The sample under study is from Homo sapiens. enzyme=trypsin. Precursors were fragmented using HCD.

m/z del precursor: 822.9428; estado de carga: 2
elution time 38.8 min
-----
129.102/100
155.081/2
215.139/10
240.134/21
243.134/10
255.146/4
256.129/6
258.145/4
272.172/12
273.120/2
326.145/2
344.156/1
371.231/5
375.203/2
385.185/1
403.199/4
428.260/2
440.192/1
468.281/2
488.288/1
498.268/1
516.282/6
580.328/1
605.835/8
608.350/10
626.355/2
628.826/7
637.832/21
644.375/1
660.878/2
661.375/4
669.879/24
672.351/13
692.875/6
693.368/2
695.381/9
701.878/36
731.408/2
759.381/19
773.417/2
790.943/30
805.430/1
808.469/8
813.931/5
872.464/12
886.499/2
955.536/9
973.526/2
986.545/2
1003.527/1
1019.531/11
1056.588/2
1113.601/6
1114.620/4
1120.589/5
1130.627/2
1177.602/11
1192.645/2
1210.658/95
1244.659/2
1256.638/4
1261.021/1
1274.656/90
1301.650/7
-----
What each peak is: 155.08 -> int. PG, 215.14 -> a2, 240.13 -> int. EK-H2O, 243.13 -> b2, 255.15 -> y2-NH3, 256.13 -> int. PGT, 258.15 -> int. EK, 272.17 -> y2, 371.23 -> b3, 403.20 -> int. PGTF, 428.26 -> y4, 468.28 -> b4, 516.28 -> int. PGTFL, 608.35 -> b6-H2O, 626.36 -> b6, 628.83 -> b12-H2O 2+, 637.83 -> b12 2+, 669.88 -> y13-CH4SO 2+, 672.35 -> y6, 692.88 -> y13-H2O 2+, 693.37 -> y13-NH3 2+, 695.38 -> y7-CH4SO, 701.88 -> y13 2+, 759.38 -> y7, 773.42 -> b7, 790.94 -> prec-CH4SO 2+, 808.47 -> y8-CH4SO, 813.93 -> prec-H2O 2+, 872.46 -> y8, 886.50 -> b8, 955.54 -> b9-H2O, 973.53 -> b9, 1019.53 -> y9, 1056.59 -> y10-CH4SO, 1113.60 -> y11-CH4SO, 1120.59 -> y10, 1177.60 -> y11, 1210.66 -> y12-CH4SO, 1256.64 -> b12-H2O, 1274.66 -> b12
Likeliest peptide: LEKPGTFLSPM[Oxidation]GVPR, 0.99
Modifications: oxidation on M11; Chemical formula: C74H121N19O21S; Theoretical neutral mass: 1643.8705 Da; Explained intensity: 77%; Cleavages seen: 11 of 14; Protein's organism: Homo sapiens; Observed mass: 1643.871 Da; Order not shown by the fragments: L1-E2, P10-M11, P14-R15